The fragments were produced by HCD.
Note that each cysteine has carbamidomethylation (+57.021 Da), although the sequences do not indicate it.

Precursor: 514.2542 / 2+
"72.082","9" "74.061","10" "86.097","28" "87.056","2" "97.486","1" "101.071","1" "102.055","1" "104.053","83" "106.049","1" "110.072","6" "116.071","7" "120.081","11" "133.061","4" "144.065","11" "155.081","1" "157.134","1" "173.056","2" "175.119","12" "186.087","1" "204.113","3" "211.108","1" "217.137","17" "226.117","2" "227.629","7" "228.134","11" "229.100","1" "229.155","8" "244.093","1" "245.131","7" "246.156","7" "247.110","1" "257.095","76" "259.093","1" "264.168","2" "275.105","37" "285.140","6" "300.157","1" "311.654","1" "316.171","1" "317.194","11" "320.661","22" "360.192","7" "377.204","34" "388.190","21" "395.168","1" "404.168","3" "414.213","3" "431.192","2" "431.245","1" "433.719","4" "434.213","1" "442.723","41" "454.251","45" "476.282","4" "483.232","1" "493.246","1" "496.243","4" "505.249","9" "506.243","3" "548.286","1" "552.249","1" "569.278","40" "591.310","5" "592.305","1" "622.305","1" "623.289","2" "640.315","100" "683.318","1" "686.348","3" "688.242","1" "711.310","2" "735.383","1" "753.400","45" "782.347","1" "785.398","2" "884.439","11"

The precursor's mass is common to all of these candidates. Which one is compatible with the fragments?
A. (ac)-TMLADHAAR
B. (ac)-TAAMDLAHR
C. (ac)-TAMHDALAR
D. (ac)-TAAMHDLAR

Answer: A
The matched b and y ions number 18 for A, 4 for B, 6 for C and 6 for D.

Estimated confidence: 0.99
Fragment assignments:
74.061 imm(T)
86.097 imm(L/I)
104.053 imm(M)
110.072 imm(H)
116.071 a1
144.065 b1
175.119 y1
217.137 int(ML-CO)
227.629 y4²⁺
245.131 int(ML)
246.156 y2
247.110 a2
257.095 b2-H2O
275.105 b2
285.140 y5²⁺
300.157 int(LAD)
311.654 y6-H2O²⁺
317.194 y3
320.661 y6²⁺
360.192 a3
377.204 y7²⁺
388.190 b3
395.168 int(ADHA)
431.192 int(MLAD)
433.719 y8-H2O²⁺
434.213 y8-NH3²⁺
442.723 y8²⁺
454.251 y4
505.249 prec-H2O²⁺
552.249 y5-NH3
569.278 y5
622.305 y6-H2O
623.289 y6-NH3
640.315 y6
683.318 a6
711.310 b6
735.383 y7-H2O
753.400 y7
782.347 b7
884.439 y8